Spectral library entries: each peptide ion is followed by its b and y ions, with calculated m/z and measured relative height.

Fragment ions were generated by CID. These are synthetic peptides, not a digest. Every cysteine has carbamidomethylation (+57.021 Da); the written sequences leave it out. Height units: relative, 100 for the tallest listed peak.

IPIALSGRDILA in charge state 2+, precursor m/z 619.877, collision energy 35
203.139 6 "y2"
211.144 6 "b2"
316.223 1 "y3"
322.690 1 "y6^2"
324.228 6 "b3"
366.206 1 "y7^2"
395.265 18 "b4"
404.756 1 "b8^2"
422.748 1 "y8^2"
431.250 1 "y4"
458.267 1 "y9^2"
462.269 31 "b9^2"
508.349 10 "b5"
514.809 1 "y10^2"
518.811 99 "b10^2"
563.335 34 "y11^2"
575.353 100 "b11^2"
587.351 1 "y5"
595.381 5 "b6"
644.373 19 "y6"
652.403 1 "b7"
731.405 36 "y7"
808.504 2 "b8"
844.489 20 "y8"
915.526 24 "y9"
923.531 11 "b9"
1028.610 11 "y10"
1036.615 54 "b10"
1125.663 3 "y11"
1149.699 1 "b11"

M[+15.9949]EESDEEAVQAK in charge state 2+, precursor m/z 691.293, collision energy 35
218.150 10 "y2"
277.085 28 "b2"
323.182 1 "y6^2"
346.208 45 "y3"
406.128 43 "b3"
445.217 34 "y8^2"
445.277 34 "y4"
488.733 1 "y9^2"
493.160 10 "b4"
516.314 38 "y5"
553.254 1 "y10^2"
608.187 22 "b5"
617.775 1 "y11^2"
645.357 33 "y6"
737.229 9 "b6"
774.399 35 "y7"
866.272 15 "b7"
889.426 37 "y8"
937.309 20 "b8"
976.458 100 "y9"
1036.378 45 "b9"
1105.501 72 "y10"
1164.436 16 "b10"
1234.543 6 "y11"
1235.473 11 "b11"

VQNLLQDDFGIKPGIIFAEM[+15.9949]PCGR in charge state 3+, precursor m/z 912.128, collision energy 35
342.177 9 "b3"
383.155 2 "y6^2"
392.171 4 "y3"
418.673 2 "y7^2"
455.261 13 "b4"
489.224 18 "y4"
492.207 4 "y8^2"
548.749 5 "y9^2"
568.345 15 "b5"
605.291 3 "y10^2"
633.802 3 "y11^2"
636.259 15 "y5"
682.328 28 "y12^2"
686.367 7 "b12^2"
696.404 19 "b6"
746.376 54 "y13^2"
763.404 9 "b14^2"
765.302 92 "y6"
802.918 8 "y14^2"
811.431 11 "b7"
819.946 15 "b15^2"
831.429 31 "y15^2"
836.339 27 "y7"
876.488 34 "b16^2"
904.963 7 "y16^2"
926.458 6 "b8"
962.476 17 "y17^2"
983.407 30 "y8"
985.541 10 "b18^2"
1019.990 100 "y18^2"
1073.526 9 "b9"
1084.019 97 "y19^2"
1096.491 21 "y9"
1123.580 21 "b20^2"
1130.548 8 "b10"
1140.561 77 "y20^2"
1197.103 15 "y21^2"
1209.575 4 "y10"
1243.632 16 "b11"
1252.122 3 "b22^2"
1266.597 3 "y11"
1280.632 7 "b23^2"
1318.154 2 "y23^2"
1363.650 13 "y12"
1371.727 8 "b12"
1468.779 1 "b13"
1491.745 1 "y13"
1525.801 1 "b14"
1638.885 2 "b15"
1661.850 1 "y15"
1751.969 1 "b16"
1808.919 1 "y16"
1899.037 1 "b17"

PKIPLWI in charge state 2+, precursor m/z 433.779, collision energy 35
132.102 8 "y1"
226.155 26 "b2"
275.192 7 "b5^2"
318.181 41 "y2"
339.239 36 "b3"
368.231 100 "b6^2"
385.252 3 "y6^2"
436.292 1 "b4"
528.318 42 "y4"
549.376 42 "b5"
641.402 35 "y5"
735.455 42 "b6"
769.497 5 "y6"

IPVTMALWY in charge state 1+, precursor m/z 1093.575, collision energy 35
310.213 1 "b3"
368.160 1 "y2"
411.260 3 "b4"
481.245 1 "y3"
542.301 4 "b5"
552.282 1 "y4"
613.338 71 "b6"
683.322 2 "y5"
726.422 47 "b7"
784.370 4 "y6"
883.438 1 "y7"
912.501 100 "b8"
980.491 2 "y8"

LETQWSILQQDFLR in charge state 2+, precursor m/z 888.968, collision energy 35
288.203 2 "y2"
344.182 2 "b3"
435.271 9 "y3"
460.253 1 "y7^2"
472.240 5 "b4"
550.298 10 "y4"
560.311 3 "y9^2"
653.351 10 "y10^2"
658.320 12 "b5"
678.357 22 "y5"
717.380 16 "y11^2"
745.352 16 "b6"
767.904 28 "y12^2"
806.416 48 "y6"
832.426 6 "y13^2"
858.436 33 "b7"
919.500 100 "y7"
971.520 16 "b8"
1032.584 22 "y8"
1099.578 12 "b9"
1119.616 43 "y9"
1227.637 7 "b10"
1305.695 29 "y10"
1342.664 4 "b11"
1433.754 1 "y11"
1489.732 3 "b12"
1534.801 7 "y12"
1602.816 8 "b13"